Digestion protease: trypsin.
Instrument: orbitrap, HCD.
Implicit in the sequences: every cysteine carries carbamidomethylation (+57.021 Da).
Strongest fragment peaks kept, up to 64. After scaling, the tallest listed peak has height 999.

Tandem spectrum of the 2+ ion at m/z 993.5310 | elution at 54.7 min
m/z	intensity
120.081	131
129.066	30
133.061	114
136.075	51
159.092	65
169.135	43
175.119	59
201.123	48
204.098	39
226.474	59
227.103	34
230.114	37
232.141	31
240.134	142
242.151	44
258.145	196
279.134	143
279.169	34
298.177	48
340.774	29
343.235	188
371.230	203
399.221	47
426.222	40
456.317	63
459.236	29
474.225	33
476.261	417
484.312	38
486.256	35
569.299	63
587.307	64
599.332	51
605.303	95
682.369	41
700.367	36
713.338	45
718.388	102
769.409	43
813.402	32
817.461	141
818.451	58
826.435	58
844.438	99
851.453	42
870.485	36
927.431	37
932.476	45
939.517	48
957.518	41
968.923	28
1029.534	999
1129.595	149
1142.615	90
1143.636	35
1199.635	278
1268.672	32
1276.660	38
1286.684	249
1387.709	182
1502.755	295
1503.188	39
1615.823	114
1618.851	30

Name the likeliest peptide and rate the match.
LSGLLDTSGLPDVLEPFGR, probability 99%

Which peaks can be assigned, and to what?
y9 1029.534
y4 476.261
y14 1502.755
y11 1199.635
y12 1286.684
b4 371.230
b3 258.145
a4 343.235
y13 1387.709
b3-H2O 240.134
y7 817.461
immonium F 120.081
y15 1615.823
y6 718.388
b9 844.438
y5 605.303
y10 1142.615
a5 456.317
y1 175.119
b9-H2O 826.435
b6 599.332
b2 201.123
b10-H2O 939.517
internal-GLLD 399.221
y8 932.476
b8-H2O 769.409
b7-H2O 682.369
b10 957.518
b5 484.312
y6-H2O 700.367
internal-EP 227.103
b13 1268.672
y2 232.141
y4-NH3 459.236

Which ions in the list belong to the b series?
b2, b3, b4, b5, b6, b9, b10 and b13.

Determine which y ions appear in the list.
y1, y2, y4, y5, y6, y7, y8, y9, y10, y11, y12, y13, y14 and y15.

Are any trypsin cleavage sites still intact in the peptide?
Missed sites: 0.